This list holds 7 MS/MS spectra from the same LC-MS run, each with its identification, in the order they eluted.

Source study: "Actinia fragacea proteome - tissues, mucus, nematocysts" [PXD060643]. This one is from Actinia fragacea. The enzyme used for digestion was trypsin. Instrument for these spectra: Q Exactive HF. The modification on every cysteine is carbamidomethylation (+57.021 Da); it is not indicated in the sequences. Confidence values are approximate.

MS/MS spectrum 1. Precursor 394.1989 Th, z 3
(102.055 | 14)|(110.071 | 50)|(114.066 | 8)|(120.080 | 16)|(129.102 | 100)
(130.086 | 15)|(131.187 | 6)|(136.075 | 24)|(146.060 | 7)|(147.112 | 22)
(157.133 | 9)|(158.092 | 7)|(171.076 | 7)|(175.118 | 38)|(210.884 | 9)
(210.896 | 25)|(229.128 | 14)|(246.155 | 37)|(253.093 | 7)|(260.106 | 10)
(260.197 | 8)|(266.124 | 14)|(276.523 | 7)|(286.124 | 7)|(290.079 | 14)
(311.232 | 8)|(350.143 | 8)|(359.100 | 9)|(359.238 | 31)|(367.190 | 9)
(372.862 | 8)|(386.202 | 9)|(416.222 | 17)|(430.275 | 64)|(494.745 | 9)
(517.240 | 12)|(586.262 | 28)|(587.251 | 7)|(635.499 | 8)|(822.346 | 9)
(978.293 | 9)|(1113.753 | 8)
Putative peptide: KVCESM[Oxidation]AIAR - confident
Assigned peaks:
(102.055 | 14) <immonium E>|(110.071 | 50) <none>|(114.066 | 8) <none>|(120.080 | 16) <none>|(129.102 | 100) <none>
(130.086 | 15) <none>|(131.187 | 6) <none>|(136.075 | 24) <none>|(146.060 | 7) <none>|(147.112 | 22) <none>
(157.133 | 9) <none>|(158.092 | 7) <y1-NH3>|(171.076 | 7) <none>|(175.118 | 38) <y1>|(210.884 | 9) <none>
(210.896 | 25) <none>|(229.128 | 14) <y2-NH3>|(246.155 | 37) <y2>|(253.093 | 7) <none>|(260.106 | 10) <none>
(260.197 | 8) <none>|(266.124 | 14) <none>|(276.523 | 7) <none>|(286.124 | 7) <none>|(290.079 | 14) <none>
(311.232 | 8) <none>|(350.143 | 8) <none>|(359.100 | 9) <none>|(359.238 | 31) <y3>|(367.190 | 9) <none>
(372.862 | 8) <parent-CH4SO+++>|(386.202 | 9) <none>|(416.222 | 17) <none>|(430.275 | 64) <y4>|(494.745 | 9) <none>
(517.240 | 12) <b4>|(586.262 | 28) <b5-H2O>|(587.251 | 7) <b5-NH3>|(635.499 | 8) <none>|(822.346 | 9) <b7>
(978.293 | 9) <none>|(1113.753 | 8) <none>

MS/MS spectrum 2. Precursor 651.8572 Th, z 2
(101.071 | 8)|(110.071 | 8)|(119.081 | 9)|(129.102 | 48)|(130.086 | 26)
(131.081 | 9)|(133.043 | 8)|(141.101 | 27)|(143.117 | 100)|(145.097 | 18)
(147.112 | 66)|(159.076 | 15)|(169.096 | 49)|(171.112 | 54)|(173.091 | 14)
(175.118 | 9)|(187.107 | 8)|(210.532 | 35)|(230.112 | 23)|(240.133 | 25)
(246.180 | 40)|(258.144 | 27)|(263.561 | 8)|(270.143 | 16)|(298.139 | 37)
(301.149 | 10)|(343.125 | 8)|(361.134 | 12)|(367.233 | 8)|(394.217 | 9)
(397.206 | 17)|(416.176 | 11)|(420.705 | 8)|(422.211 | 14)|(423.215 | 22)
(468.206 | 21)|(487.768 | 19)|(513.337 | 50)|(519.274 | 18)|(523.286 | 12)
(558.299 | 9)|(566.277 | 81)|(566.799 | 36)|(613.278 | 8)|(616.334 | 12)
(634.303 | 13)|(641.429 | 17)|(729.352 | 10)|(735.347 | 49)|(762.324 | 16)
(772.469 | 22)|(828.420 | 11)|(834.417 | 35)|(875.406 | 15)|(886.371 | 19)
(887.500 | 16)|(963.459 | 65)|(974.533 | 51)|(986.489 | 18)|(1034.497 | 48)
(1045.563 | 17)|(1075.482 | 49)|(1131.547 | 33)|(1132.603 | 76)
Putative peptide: AVSASDMKPVAVK - confident
Assigned peaks:
(101.071 | 8) <none>|(110.071 | 8) <none>|(119.081 | 9) <none>|(129.102 | 48) <y1-H2O>|(130.086 | 26) <y1-NH3>
(131.081 | 9) <internal-SA-CO>|(133.043 | 8) <none>|(141.101 | 27) <none>|(143.117 | 100) <a2>|(145.097 | 18) <none>
(147.112 | 66) <y1>|(159.076 | 15) <internal-SA>|(169.096 | 49) <internal-VS-H2O>|(171.112 | 54) <b2>|(173.091 | 14) <none>
(175.118 | 9) <none>|(187.107 | 8) <internal-VS>|(210.532 | 35) <none>|(230.112 | 23) <none>|(240.133 | 25) <b3-H2O>
(246.180 | 40) <y2>|(258.144 | 27) <b3>|(263.561 | 8) <none>|(270.143 | 16) <none>|(298.139 | 37) <none>
(301.149 | 10) <none>|(343.125 | 8) <none>|(361.134 | 12) <internal-SASD>|(367.233 | 8) <internal-PVAV>|(394.217 | 9) <none>
(397.206 | 17) <none>|(416.176 | 11) <none>|(420.705 | 8) <none>|(422.211 | 14) <none>|(423.215 | 22) <none>
(468.206 | 21) <none>|(487.768 | 19) <y9++>|(513.337 | 50) <y5>|(519.274 | 18) <none>|(523.286 | 12) <y10++>
(558.299 | 9) <none>|(566.277 | 81) <none>|(566.799 | 36) <y11++>|(613.278 | 8) <none>|(616.334 | 12) <y12++>
(634.303 | 13) <none>|(641.429 | 17) <y6>|(729.352 | 10) <none>|(735.347 | 49) <none>|(762.324 | 16) <none>
(772.469 | 22) <y7>|(828.420 | 11) <none>|(834.417 | 35) <none>|(875.406 | 15) <none>|(886.371 | 19) <none>
(887.500 | 16) <y8>|(963.459 | 65) <none>|(974.533 | 51) <y9>|(986.489 | 18) <b10>|(1034.497 | 48) <none>
(1045.563 | 17) <y10>|(1075.482 | 49) <none>|(1131.547 | 33) <none>|(1132.603 | 76) <y11>

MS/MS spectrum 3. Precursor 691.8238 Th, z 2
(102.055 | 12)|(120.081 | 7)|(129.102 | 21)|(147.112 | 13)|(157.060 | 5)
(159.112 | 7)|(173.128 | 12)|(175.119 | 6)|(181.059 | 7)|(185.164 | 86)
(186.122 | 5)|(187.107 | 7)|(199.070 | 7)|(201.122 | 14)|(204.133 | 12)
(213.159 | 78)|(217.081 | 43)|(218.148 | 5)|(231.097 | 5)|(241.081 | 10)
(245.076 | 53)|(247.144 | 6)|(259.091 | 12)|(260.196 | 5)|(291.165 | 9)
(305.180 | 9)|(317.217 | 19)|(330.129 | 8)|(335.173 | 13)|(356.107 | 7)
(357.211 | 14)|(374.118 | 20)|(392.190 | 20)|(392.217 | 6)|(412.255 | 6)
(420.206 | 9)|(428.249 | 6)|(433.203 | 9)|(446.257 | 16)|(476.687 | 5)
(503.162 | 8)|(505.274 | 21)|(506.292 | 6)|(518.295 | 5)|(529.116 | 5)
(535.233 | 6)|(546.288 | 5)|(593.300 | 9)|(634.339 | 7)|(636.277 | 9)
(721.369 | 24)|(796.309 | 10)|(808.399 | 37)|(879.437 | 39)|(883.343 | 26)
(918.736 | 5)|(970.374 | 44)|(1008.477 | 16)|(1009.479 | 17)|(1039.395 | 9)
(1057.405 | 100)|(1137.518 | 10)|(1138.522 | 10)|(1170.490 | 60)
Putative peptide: LVISSSCTDEGSK - probable
Assigned peaks:
(102.055 | 12) <immonium E>|(120.081 | 7) <none>|(129.102 | 21) <y1-H2O>|(147.112 | 13) <y1>|(157.060 | 5) <none>
(159.112 | 7) <none>|(173.128 | 12) <internal-IS-CO>|(175.119 | 6) <none>|(181.059 | 7) <none>|(185.164 | 86) <a2>
(186.122 | 5) <none>|(187.107 | 7) <none>|(199.070 | 7) <internal-TD-H2O>|(201.122 | 14) <internal-IS>|(204.133 | 12) <none>
(213.159 | 78) <b2>|(217.081 | 43) <internal-TD>|(218.148 | 5) <none>|(231.097 | 5) <none>|(241.081 | 10) <none>
(245.076 | 53) <internal-DE>|(247.144 | 6) <none>|(259.091 | 12) <none>|(260.196 | 5) <none>|(291.165 | 9) <y3>
(305.180 | 9) <none>|(317.217 | 19) <none>|(330.129 | 8) <none>|(335.173 | 13) <none>|(356.107 | 7) <none>
(357.211 | 14) <none>|(374.118 | 20) <none>|(392.190 | 20) <none>|(392.217 | 6) <none>|(412.255 | 6) <none>
(420.206 | 9) <y4>|(428.249 | 6) <none>|(433.203 | 9) <none>|(446.257 | 16) <none>|(476.687 | 5) <y9-H2O++>
(503.162 | 8) <none>|(505.274 | 21) <none>|(506.292 | 6) <none>|(518.295 | 5) <none>|(529.116 | 5) <none>
(535.233 | 6) <y5>|(546.288 | 5) <none>|(593.300 | 9) <none>|(634.339 | 7) <none>|(636.277 | 9) <y6>
(721.369 | 24) <none>|(796.309 | 10) <y7>|(808.399 | 37) <none>|(879.437 | 39) <none>|(883.343 | 26) <y8>
(918.736 | 5) <none>|(970.374 | 44) <y9>|(1008.477 | 16) <none>|(1009.479 | 17) <none>|(1039.395 | 9) <y10-H2O>
(1057.405 | 100) <y10>|(1137.518 | 10) <none>|(1138.522 | 10) <none>|(1170.490 | 60) <y11>

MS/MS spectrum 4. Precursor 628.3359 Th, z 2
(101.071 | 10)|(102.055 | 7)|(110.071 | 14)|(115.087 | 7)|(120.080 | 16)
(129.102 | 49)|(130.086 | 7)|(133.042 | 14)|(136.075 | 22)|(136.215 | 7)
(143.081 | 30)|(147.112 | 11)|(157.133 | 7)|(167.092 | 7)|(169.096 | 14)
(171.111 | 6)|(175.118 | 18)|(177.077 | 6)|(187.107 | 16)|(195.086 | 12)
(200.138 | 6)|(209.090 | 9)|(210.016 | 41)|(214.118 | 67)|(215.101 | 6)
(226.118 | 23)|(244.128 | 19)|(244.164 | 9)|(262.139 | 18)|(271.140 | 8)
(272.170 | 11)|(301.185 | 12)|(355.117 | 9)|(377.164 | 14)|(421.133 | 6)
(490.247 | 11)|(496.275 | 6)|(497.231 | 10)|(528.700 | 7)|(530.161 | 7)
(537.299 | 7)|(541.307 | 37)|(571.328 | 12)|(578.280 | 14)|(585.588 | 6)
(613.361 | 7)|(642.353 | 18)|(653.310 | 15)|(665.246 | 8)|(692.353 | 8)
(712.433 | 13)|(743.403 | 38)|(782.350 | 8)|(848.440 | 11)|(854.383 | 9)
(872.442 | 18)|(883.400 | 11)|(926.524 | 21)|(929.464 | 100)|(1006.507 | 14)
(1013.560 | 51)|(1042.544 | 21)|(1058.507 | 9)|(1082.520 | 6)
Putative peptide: AAALGETTPATPR - confident
Assigned peaks:
(101.071 | 10) <none>|(102.055 | 7) <immonium E>|(110.071 | 14) <none>|(115.087 | 7) <a2>|(120.080 | 16) <none>
(129.102 | 49) <none>|(130.086 | 7) <none>|(133.042 | 14) <none>|(136.075 | 22) <none>|(136.215 | 7) <none>
(143.081 | 30) <b2>|(147.112 | 11) <none>|(157.133 | 7) <none>|(167.092 | 7) <none>|(169.096 | 14) <none>
(171.111 | 6) <none>|(175.118 | 18) <y1>|(177.077 | 6) <none>|(187.107 | 16) <none>|(195.086 | 12) <none>
(200.138 | 6) <none>|(209.090 | 9) <none>|(210.016 | 41) <none>|(214.118 | 67) <b3>|(215.101 | 6) <none>
(226.118 | 23) <none>|(244.128 | 19) <none>|(244.164 | 9) <none>|(262.139 | 18) <none>|(271.140 | 8) <none>
(272.170 | 11) <y2>|(301.185 | 12) <none>|(355.117 | 9) <none>|(377.164 | 14) <none>|(421.133 | 6) <none>
(490.247 | 11) <none>|(496.275 | 6) <none>|(497.231 | 10) <none>|(528.700 | 7) <none>|(530.161 | 7) <none>
(537.299 | 7) <none>|(541.307 | 37) <y5>|(571.328 | 12) <none>|(578.280 | 14) <none>|(585.588 | 6) <none>
(613.361 | 7) <none>|(642.353 | 18) <y6>|(653.310 | 15) <none>|(665.246 | 8) <none>|(692.353 | 8) <none>
(712.433 | 13) <none>|(743.403 | 38) <y7>|(782.350 | 8) <none>|(848.440 | 11) <none>|(854.383 | 9) <none>
(872.442 | 18) <y8>|(883.400 | 11) <none>|(926.524 | 21) <none>|(929.464 | 100) <y9>|(1006.507 | 14) <none>
(1013.560 | 51) <none>|(1042.544 | 21) <y10>|(1058.507 | 9) <none>|(1082.520 | 6) <none>

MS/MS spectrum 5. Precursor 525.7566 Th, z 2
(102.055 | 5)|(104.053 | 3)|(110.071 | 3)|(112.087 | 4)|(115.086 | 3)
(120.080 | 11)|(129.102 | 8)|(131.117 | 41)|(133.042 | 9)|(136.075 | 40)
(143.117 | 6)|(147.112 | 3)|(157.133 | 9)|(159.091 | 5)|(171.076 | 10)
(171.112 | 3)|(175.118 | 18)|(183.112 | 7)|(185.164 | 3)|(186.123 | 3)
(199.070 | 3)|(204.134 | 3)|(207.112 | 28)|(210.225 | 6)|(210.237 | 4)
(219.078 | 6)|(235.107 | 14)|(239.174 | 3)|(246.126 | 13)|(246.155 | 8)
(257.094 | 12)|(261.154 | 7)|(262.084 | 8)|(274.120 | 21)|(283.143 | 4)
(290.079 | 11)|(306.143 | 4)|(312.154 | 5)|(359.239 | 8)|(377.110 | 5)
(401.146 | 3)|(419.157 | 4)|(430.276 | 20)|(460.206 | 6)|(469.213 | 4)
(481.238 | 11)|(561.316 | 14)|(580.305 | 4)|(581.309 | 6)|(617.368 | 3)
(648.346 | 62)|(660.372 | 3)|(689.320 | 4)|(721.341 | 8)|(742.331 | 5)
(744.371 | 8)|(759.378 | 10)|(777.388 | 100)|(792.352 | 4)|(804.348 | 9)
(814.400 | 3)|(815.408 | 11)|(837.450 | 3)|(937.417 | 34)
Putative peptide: LCESMAIAR - confident
Assigned peaks:
(102.055 | 5) <immonium E>|(104.053 | 3) <immonium M>|(110.071 | 3) <none>|(112.087 | 4) <immonium R-NH3>|(115.086 | 3) <none>
(120.080 | 11) <none>|(129.102 | 8) <none>|(131.117 | 41) <none>|(133.042 | 9) <immonium C(cam)>|(136.075 | 40) <none>
(143.117 | 6) <none>|(147.112 | 3) <none>|(157.133 | 9) <none>|(159.091 | 5) <none>|(171.076 | 10) <none>
(171.112 | 3) <none>|(175.118 | 18) <y1>|(183.112 | 7) <none>|(185.164 | 3) <none>|(186.123 | 3) <none>
(199.070 | 3) <none>|(204.134 | 3) <none>|(207.112 | 28) <none>|(210.225 | 6) <none>|(210.237 | 4) <none>
(219.078 | 6) <internal-SM>|(235.107 | 14) <none>|(239.174 | 3) <none>|(246.126 | 13) <a2>|(246.155 | 8) <y2>
(257.094 | 12) <none>|(261.154 | 7) <none>|(262.084 | 8) <internal-CE-CO>|(274.120 | 21) <b2>|(283.143 | 4) <none>
(290.079 | 11) <internal-CE>|(306.143 | 4) <none>|(312.154 | 5) <none>|(359.239 | 8) <y3>|(377.110 | 5) <internal-CES>
(401.146 | 3) <none>|(419.157 | 4) <internal-ESMA>|(430.276 | 20) <y4>|(460.206 | 6) <y8-H2O++>|(469.213 | 4) <y8++>
(481.238 | 11) <none>|(561.316 | 14) <y5>|(580.305 | 4) <none>|(581.309 | 6) <none>|(617.368 | 3) <none>
(648.346 | 62) <y6>|(660.372 | 3) <none>|(689.320 | 4) <none>|(721.341 | 8) <none>|(742.331 | 5) <none>
(744.371 | 8) <none>|(759.378 | 10) <y7-H2O>|(777.388 | 100) <y7>|(792.352 | 4) <none>|(804.348 | 9) <none>
(814.400 | 3) <none>|(815.408 | 11) <none>|(837.450 | 3) <none>|(937.417 | 34) <y8>

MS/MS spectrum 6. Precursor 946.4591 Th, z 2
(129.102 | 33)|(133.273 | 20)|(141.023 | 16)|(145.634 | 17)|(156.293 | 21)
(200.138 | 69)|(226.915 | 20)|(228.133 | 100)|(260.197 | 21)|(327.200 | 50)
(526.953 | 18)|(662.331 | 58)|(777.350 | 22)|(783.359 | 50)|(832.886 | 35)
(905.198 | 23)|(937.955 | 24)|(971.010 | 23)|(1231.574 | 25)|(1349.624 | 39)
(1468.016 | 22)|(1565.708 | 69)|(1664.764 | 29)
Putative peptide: NLVSESEKDLDGSEELK - probable
Assigned peaks:
(129.102 | 33) <y1-H2O>|(133.273 | 20) <none>|(141.023 | 16) <none>|(145.634 | 17) <none>|(156.293 | 21) <none>
(200.138 | 69) <a2>|(226.915 | 20) <none>|(228.133 | 100) <b2>|(260.197 | 21) <y2>|(327.200 | 50) <b3>
(526.953 | 18) <none>|(662.331 | 58) <y6>|(777.350 | 22) <y7>|(783.359 | 50) <y14++>|(832.886 | 35) <y15++>
(905.198 | 23) <none>|(937.955 | 24) <parent-NH3++>|(971.010 | 23) <none>|(1231.574 | 25) <none>|(1349.624 | 39) <y12>
(1468.016 | 22) <none>|(1565.708 | 69) <y14>|(1664.764 | 29) <y15>

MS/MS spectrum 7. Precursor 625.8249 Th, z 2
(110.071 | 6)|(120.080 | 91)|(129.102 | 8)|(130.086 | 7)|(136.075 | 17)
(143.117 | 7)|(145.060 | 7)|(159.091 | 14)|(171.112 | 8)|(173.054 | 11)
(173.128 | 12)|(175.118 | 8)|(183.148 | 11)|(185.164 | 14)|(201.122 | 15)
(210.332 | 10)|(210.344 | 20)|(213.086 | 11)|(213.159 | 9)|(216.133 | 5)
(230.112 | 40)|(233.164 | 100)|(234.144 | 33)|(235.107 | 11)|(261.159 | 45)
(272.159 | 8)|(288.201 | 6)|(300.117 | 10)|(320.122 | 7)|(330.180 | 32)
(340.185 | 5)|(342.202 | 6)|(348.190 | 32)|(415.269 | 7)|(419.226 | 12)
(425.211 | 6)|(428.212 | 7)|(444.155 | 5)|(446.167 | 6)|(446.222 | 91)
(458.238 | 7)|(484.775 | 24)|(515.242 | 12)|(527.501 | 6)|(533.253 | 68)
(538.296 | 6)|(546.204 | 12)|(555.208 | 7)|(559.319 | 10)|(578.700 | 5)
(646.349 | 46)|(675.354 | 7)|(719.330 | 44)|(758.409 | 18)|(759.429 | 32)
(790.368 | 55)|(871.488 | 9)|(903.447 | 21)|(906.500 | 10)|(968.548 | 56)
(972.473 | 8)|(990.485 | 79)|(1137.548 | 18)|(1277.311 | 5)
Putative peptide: IFSLAWSPDSK - confident
Assigned peaks:
(110.071 | 6) <none>|(120.080 | 91) <immonium F>|(129.102 | 8) <y1-H2O>|(130.086 | 7) <y1-NH3>|(136.075 | 17) <none>
(143.117 | 7) <none>|(145.060 | 7) <none>|(159.091 | 14) <immonium W>|(171.112 | 8) <none>|(173.054 | 11) <none>
(173.128 | 12) <internal-SL-CO>|(175.118 | 8) <none>|(183.148 | 11) <none>|(185.164 | 14) <none>|(201.122 | 15) <internal-SL>
(210.332 | 10) <none>|(210.344 | 20) <none>|(213.086 | 11) <internal-PD>|(213.159 | 9) <none>|(216.133 | 5) <y2-H2O>
(230.112 | 40) <none>|(233.164 | 100) <a2>|(234.144 | 33) <y2>|(235.107 | 11) <internal-FS>|(261.159 | 45) <b2>
(272.159 | 8) <internal-SLA>|(288.201 | 6) <none>|(300.117 | 10) <internal-SPD>|(320.122 | 7) <none>|(330.180 | 32) <b3-H2O>
(340.185 | 5) <none>|(342.202 | 6) <none>|(348.190 | 32) <b3>|(415.269 | 7) <none>|(419.226 | 12) <internal-FSLA>
(425.211 | 6) <none>|(428.212 | 7) <y4-H2O>|(444.155 | 5) <none>|(446.167 | 6) <none>|(446.222 | 91) <y4>
(458.238 | 7) <internal-SLAW>|(484.775 | 24) <none>|(515.242 | 12) <y5-H2O>|(527.501 | 6) <none>|(533.253 | 68) <y5>
(538.296 | 6) <none>|(546.204 | 12) <none>|(555.208 | 7) <none>|(559.319 | 10) <none>|(578.700 | 5) <none>
(646.349 | 46) <none>|(675.354 | 7) <none>|(719.330 | 44) <y6>|(758.409 | 18) <none>|(759.429 | 32) <none>
(790.368 | 55) <y7>|(871.488 | 9) <none>|(903.447 | 21) <y8>|(906.500 | 10) <none>|(968.548 | 56) <none>
(972.473 | 8) <y9-H2O>|(990.485 | 79) <y9>|(1137.548 | 18) <y10>|(1277.311 | 5) <none>